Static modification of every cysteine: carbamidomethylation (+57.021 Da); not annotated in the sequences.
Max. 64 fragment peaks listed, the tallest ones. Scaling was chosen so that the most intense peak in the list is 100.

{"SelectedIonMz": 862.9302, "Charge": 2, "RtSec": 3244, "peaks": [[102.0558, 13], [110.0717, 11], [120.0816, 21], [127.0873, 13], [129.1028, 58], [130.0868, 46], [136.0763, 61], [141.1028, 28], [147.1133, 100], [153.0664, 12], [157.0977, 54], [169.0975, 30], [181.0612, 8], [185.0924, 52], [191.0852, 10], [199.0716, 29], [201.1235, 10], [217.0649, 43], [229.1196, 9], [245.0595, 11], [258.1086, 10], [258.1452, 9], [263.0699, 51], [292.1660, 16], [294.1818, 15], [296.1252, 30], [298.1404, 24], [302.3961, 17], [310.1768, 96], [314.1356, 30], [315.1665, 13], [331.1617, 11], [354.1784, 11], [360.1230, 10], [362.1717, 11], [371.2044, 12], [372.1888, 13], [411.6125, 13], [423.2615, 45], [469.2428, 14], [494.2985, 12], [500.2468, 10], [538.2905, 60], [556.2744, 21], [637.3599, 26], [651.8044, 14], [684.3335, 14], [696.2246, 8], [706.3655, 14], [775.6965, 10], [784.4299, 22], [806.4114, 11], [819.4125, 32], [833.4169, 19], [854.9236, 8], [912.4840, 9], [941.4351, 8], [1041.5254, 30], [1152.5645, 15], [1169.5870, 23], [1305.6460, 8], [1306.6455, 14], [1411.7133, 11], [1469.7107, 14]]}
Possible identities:
  SPEK(gg)QEQFVDLYK (0.99)
Formula: C77H117N19O26
Precursor mass error: +2.4 ppm
Intensity explained: 69%
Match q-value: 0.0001
Protein: Endoplasmic reticulum transmembrane helix translocase (ATP13A1, Q9HD20)
Organism: Homo sapiens
Precursor neutral mass: 1723.846 Da
Fragment annotation: 147.1133 -> y1, 310.1768 -> y2, 423.2615 -> y3, 538.2905 -> y4, 637.3599 -> y5, 784.4299 -> y6, 912.4840 -> y7, 1041.5254 -> y8, 1169.5870 -> y9, 1411.7133 -> y10, 706.3655 -> y10^2, 819.4125 -> y12^2, 185.0924 -> b2, 314.1356 -> b3, 556.2744 -> b4, 684.3335 -> b5, 941.4351 -> b7, 651.8044 -> b10^2, 129.1028 -> y1-H2O, 130.0868 -> y1-NH3, 292.1660 -> y2-H2O, 1152.5645 -> y9-NH3, 296.1252 -> b3-H2O, 157.0977 -> a2, 201.1235 -> DL-CO internal, 229.1196 -> DL internal, 258.1086 -> QE internal, 354.1784 -> EK(gg)-H2O internal, 362.1717 -> FVD internal, 371.2044 -> K(gg)Q internal, 372.1888 -> EK(gg) internal, 469.2428 -> PEK(gg) internal, 500.2468 -> EK(gg)Q internal, 102.0558 -> imm E, 120.0816 -> imm F, 136.0763 -> imm Y

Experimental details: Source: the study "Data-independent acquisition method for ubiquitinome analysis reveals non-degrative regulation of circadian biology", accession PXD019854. Sample from Homo sapiens. Recorded for this sample: strain: U2OS; material: cells; treatment: MG132 (proteasome inhibitor); dose: 10 µM; time: 4 h; medium: DMEM with 10% fetal bovine serum; extract: diGly (K-ε-GG) antibody enrichment; fraction: pool P1. Cleaved with trypsin. MS/MS on Q Exactive, fragmentation by HCD.